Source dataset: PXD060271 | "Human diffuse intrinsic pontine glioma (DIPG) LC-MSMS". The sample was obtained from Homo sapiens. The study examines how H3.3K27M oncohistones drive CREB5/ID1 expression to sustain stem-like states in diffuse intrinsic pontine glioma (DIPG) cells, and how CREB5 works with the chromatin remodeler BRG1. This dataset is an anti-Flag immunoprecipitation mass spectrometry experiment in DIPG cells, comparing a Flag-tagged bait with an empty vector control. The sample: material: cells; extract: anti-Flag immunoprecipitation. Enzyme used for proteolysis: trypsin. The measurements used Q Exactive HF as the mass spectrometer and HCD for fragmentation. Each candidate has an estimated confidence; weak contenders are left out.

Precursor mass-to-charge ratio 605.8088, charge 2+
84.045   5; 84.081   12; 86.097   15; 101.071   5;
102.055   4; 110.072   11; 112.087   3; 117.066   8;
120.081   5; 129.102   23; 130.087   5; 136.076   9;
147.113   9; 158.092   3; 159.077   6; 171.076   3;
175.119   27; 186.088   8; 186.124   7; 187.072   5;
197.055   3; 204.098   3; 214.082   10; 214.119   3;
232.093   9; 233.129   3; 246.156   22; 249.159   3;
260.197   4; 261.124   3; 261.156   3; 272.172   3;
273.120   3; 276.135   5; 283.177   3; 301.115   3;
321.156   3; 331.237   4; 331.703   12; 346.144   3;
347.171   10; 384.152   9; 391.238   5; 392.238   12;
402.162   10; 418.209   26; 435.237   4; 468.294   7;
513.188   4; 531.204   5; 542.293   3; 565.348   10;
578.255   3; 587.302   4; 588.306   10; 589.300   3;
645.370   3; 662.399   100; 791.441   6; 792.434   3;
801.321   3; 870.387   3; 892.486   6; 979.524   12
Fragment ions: 175.119: y(1) +R, 468.294: y(4) +PPV, 565.348: y(5) +P, 283.177: y(5)^2+, 662.399: y(6) +P, 331.703: y(6)^2+, 791.441: y(7) +E, 892.486: y(8) +T, 979.524: y(9) +S, 232.093: b(2) +(+57.02)-SS, 158.092: y(1)-NH3, 645.370: y(6)-NH3, 214.082: b(2)-H2O, 301.115: b(3)-H2O, 402.162: b(4)-H2O, 531.204: b(5)-H2O, 117.066: a(1), 204.098: a(2), 84.045: imm. E-H2O, 102.055: imm. E, 112.087: imm. R-NH3
Leading candidate: (+57.02)-SSSTEPPPPVR - 0.70 or other - 0.30
Precursor neutral mass: 1209.603 Da